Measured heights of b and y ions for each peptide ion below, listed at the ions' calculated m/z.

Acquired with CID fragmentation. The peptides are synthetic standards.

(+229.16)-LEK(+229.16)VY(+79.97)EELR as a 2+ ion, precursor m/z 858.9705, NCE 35
288.203/22 y2
343.254/8 b1
417.246/8 y3
444.697/1 y6^2+
464.815/1 b4^2+
472.297/15 b2
546.288/3 y4
586.330/4 b5^2+
623.326/8 y7^2+
650.851/2 b6^2+
687.847/6 y8^2+
715.373/11 b7^2+
771.915/21 b8^2+
789.318/100 y5
829.555/31 b3
888.386/10 y6
928.623/13 b4
1171.653/3 b5
1245.644/16 y7
1300.695/14 b6
1374.687/4 y8
1429.738/35 b7
1542.822/15 b8

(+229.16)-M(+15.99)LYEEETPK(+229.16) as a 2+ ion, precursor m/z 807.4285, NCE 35
376.276/20 y1
377.206/20 b1
473.328/100 y2
490.290/11 b2
574.376/53 y3
653.353/25 b3
703.419/39 y4
782.396/32 b4
832.461/28 y5
911.438/18 b5
961.504/24 y6
1040.481/40 b6
1124.567/23 y7
1141.528/43 b7
1237.651/19 y8
1238.581/21 b8

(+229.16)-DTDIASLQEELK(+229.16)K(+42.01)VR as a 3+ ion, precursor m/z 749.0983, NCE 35
274.187/3 y2
345.197/11 b1
401.279/6 y4^2+
444.293/7 y3
446.245/4 b2
457.821/27 y5^2+
522.342/18 y6^2+
561.272/70 b3
586.864/9 y7^2+
650.893/3 y8^2+
674.356/23 b4
707.435/9 y9^2+
786.470/14 y11^2+
801.551/8 y4
832.425/14 b6
843.012/100 y12^2+
900.525/8 y13^2+
901.501/30 b12^2+
914.635/6 y5
945.509/12 b7
951.049/31 y14^2+
986.554/35 b13^2+
1036.088/37 b14^2+
1043.677/26 y6
1073.568/5 b8
1172.720/9 y7
1202.610/9 b9
1300.779/4 y8
1331.653/7 b10
1413.863/1 y9
1444.737/2 b11
1500.895/2 y10
1571.932/2 y11

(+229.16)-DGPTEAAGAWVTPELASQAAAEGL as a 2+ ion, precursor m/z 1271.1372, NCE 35
600.319/2 b4
659.336/1 y7
729.362/7 b5
746.368/4 y8
800.399/6 b6
817.405/2 y9
871.436/12 b7
928.457/9 b8
930.489/3 y10
999.494/58 b9
1156.584/84 y12
1185.574/60 b10
1284.642/100 b11
1356.701/24 y14
1385.690/99 b12
1482.743/1 b13
1542.780/32 y15
1611.785/3 b14
1613.817/2 y16
1670.838/6 y17
1724.869/6 b15
1741.875/4 y18
1795.906/7 b16
1882.938/1 b17

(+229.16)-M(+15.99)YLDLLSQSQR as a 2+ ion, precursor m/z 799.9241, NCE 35
605.300/1 y5
768.380/100 b4
831.468/6 y7
1222.643/1 y10

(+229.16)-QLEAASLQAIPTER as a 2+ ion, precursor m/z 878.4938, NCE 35
304.162/1 y2
358.229/32 b1
405.209/1 y3
471.313/22 b2
502.262/79 y4
600.355/58 b3
615.346/17 y5
643.341/3 y12^2+
671.393/36 b4
686.383/20 y6
742.430/40 b5
814.442/23 y7
829.462/25 b6
927.526/15 y8
942.546/14 b7
1014.558/41 y9
1070.604/36 b8
1085.595/40 y10
1141.641/64 b9
1156.632/70 y11
1254.725/100 b10
1285.675/45 y12
1398.759/52 y13
1581.869/11 b13

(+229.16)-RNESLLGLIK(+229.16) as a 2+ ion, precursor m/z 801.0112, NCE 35
376.276/100 y1
386.271/23 b1
415.240/1 b5^2+
471.782/2 b6^2+
489.360/46 y2
500.314/37 b2
556.835/20 b8^2+
602.444/19 y3
608.379/1 y9^2+
613.377/15 b9^2+
629.357/54 b3
659.465/63 y4
716.389/10 b4
772.549/49 y5
829.473/14 b5
885.633/14 y6
942.557/35 b6
972.665/78 y7
999.578/16 b7
1101.708/15 y8
1112.662/43 b8
1215.751/38 y9
1225.747/73 b9

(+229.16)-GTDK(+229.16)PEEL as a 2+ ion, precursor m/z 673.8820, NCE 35
287.192/2 b1
388.239/3 b2
430.766/23 b4^2+
479.292/2 b5^2+
487.240/3 y4
503.266/100 b3
543.813/34 b6^2+
608.335/46 b7^2+
844.498/83 y5
860.524/7 b4
959.525/4 y6
1060.572/3 y7

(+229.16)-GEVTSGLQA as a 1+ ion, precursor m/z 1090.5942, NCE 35
388.219/7 y4
416.234/22 b2
515.303/22 b3
616.350/25 b4
675.367/5 y7
703.382/21 b5
760.404/47 b6
873.488/88 b7
1001.547/100 b8

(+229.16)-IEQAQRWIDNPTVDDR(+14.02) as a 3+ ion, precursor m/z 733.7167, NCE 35
304.162/20 y2
343.254/2 b1
472.297/4 b2
473.217/1 y8^2+
478.280/6 b6^2+
571.319/3 b7^2+
600.355/2 b3
619.305/2 y5
627.861/4 b8^2+
671.393/2 b4
685.375/100 b9^2+
716.357/5 y6
742.396/8 b10^2+
790.923/1 b11^2+
799.451/2 b5
800.397/3 y13^2+
830.400/26 y7
841.447/4 b12^2+
864.427/1 y14^2+
890.981/4 b13^2+
928.948/1 y15^2+
945.427/2 y8
948.494/86 b14^2+
955.552/1 b6
1006.008/24 b15^2+
1244.591/1 y10
1369.743/1 b9